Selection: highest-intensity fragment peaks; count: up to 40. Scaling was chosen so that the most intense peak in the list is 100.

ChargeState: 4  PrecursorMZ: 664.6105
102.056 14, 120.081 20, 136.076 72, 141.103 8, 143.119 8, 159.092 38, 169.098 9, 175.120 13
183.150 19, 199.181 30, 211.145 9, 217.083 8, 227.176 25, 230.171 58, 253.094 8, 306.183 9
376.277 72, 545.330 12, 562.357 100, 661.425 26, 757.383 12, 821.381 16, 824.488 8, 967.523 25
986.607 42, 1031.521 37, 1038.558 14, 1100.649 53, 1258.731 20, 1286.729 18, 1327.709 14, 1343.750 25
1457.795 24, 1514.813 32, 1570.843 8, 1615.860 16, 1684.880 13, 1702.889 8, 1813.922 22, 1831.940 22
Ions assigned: 376.277 y1+, 562.357 y2+, 661.425 y3+, 824.488 y4+, 986.607 b5+, 1100.649 b6+, 1286.729 b7+, 1343.750 b8+, 1457.795 b9+, 1514.813 b10+, 1615.860 b11+, 1702.889 b12+, 1831.940 b13+, 545.330 y2-NH3+, 1684.880 b12-H2O+, 1813.922 b13-H2O+, 1258.731 a7+, 217.083 internal SE, 102.056 Imm-E, 136.076 Imm-Y, 159.092 Imm-W, 230.171 intact tag
Peptide call: [+229.1629]-K[+229.1629]AVNDNWGNGTSEYVWK[+229.1629]
Probability correct: 99%
PTMs: a TMT 6/10/11-plex tag on the N-terminus, a TMT 6/10/11-plex tag on K1 and a TMT 6/10/11-plex tag on K17
Formula: C112[13C]12H186N27[15N]3O34
Precursor error: +2.5 ppm
Matched intensity: 71%
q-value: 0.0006
Source protein: OmpA family protein (H16_A0788, Q0KDI6)
Protein positions: 30-46
Species: Cupriavidus necator
Order not fixed by the main ion series: K1-D5

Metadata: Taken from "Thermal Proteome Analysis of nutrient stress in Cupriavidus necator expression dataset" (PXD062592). The origin of the sample is Cupriavidus necator H16. The study examines how Cupriavidus necator H16 responds to nitrogen limitation, which induces PHA bioplastic production. Cells were grown 48 h in minimal gluconate medium with full or limited ammonium. They were compared by expression proteomics and by TMT-labelled thermal proteome profiling of intact cells across a heat gradient. Experimental condition: strain: H16; material: cells. Enzyme used for proteolysis: trypsin. The experiment used Q Exactive as its mass spectrometer. Multiply charged fragments may be listed at their singly charged m/z, since the data were charge-deconvoluted.